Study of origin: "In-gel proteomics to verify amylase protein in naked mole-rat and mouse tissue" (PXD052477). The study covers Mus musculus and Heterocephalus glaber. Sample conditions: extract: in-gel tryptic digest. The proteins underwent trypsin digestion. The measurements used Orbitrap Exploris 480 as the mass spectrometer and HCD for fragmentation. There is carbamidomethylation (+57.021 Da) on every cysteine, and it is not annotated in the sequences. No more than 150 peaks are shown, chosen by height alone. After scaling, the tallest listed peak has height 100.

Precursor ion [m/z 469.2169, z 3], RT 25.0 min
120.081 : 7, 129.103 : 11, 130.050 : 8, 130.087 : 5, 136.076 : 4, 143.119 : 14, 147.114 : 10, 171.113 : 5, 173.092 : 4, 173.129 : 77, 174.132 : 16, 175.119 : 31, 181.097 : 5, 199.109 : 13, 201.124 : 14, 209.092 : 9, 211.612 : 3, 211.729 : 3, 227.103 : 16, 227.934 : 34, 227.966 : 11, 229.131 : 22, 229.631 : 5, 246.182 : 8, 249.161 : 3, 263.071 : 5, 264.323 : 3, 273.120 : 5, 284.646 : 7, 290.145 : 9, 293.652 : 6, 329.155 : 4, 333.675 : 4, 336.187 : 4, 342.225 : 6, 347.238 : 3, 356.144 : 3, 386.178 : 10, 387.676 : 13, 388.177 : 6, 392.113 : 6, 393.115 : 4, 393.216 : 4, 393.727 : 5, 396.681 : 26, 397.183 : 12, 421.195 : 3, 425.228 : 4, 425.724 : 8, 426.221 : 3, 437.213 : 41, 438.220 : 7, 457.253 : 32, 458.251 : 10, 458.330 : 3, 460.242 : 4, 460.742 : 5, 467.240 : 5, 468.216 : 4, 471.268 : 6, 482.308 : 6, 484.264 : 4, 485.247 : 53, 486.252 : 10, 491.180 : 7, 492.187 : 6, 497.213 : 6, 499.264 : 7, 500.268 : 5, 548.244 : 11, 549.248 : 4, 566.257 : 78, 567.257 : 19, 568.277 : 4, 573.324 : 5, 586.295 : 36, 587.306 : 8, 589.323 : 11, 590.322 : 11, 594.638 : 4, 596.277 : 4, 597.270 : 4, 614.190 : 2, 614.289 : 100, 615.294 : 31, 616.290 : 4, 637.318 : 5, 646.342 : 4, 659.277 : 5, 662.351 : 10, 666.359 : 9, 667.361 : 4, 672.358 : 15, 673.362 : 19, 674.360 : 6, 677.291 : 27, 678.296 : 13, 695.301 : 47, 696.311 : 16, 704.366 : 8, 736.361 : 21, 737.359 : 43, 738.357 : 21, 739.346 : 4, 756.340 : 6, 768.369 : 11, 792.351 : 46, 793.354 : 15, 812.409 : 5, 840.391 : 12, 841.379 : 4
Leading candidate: DGRGVEPEEFDR
P(correct): 0.99
PTMs: none
Formula: C58H88N18O23
Share of listed intensity explained: 53%
Bonds covered: 9 of 11
Organism: Mus musculus
Observed mass: 1404.629 Da
Order taken from the database: D1-R3
Peak assignments: 120.081 is immonium F | 175.119 is y1 | 199.109 is internal-EP-CO | 209.092 is internal-EP-H2O | 227.103 is internal-EP | 273.120 is y2-NH3 | 290.145 is y2 | 329.155 is b3 | 356.144 is internal-EPE | 386.178 is b4 | 387.676 is y6-H2O^2+ | 388.177 is y6-H2O^2+ isotope | 396.681 is y6^2+ | 397.183 is y6^2+ isotope | 437.213 is y3 | 438.220 is y3 isotope | 457.253 is a5 | 467.240 is b5-H2O | 485.247 is b5 | 486.252 is b5 isotope | 548.244 is y4-H2O | 549.248 is y4-H2O isotope | 566.257 is y4 | 567.257 is y4 isotope | 586.295 is a6 | 596.277 is b6-H2O | 597.270 is b6-NH3 | 614.289 is b6 | 615.294 is b6 isotope | 677.291 is y5-H2O | 678.296 is y5-H2O isotope | 695.301 is y5 | 792.351 is y6 | 793.354 is y6 isotope | 840.391 is b8